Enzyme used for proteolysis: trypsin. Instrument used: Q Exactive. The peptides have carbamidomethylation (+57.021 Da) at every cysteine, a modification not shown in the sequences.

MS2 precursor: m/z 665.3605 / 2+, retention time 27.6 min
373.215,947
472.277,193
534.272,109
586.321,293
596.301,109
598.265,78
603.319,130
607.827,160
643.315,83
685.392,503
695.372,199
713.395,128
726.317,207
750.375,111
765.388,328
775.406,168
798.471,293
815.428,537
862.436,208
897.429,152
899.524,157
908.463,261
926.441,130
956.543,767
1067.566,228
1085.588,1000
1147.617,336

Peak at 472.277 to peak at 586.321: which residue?
It works out to 114.044, which fits asparagine (N) (residue mass 114.043).

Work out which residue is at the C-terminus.
Lysine, K.

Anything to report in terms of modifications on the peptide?
No.

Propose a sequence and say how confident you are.
1. MLEGTIVNVPEK (confidence 99%)

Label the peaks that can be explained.
373.215: y3+, 472.277: y4+, 586.321: y5+, 685.392: y6+, 798.471: y7+, 899.524: y8+, 956.543: y9+, 1067.566: y10-H2O+, 1085.588: y10+

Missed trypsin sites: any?
It has none.

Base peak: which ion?
The peak at m/z 1085.588 is the ion y10+, which here means the last 10 residues (EGTIVNVPEK), charge 1+.

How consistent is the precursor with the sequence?
The theoretical value, m/z 665.3578, yields a relative error of +4.1 ppm.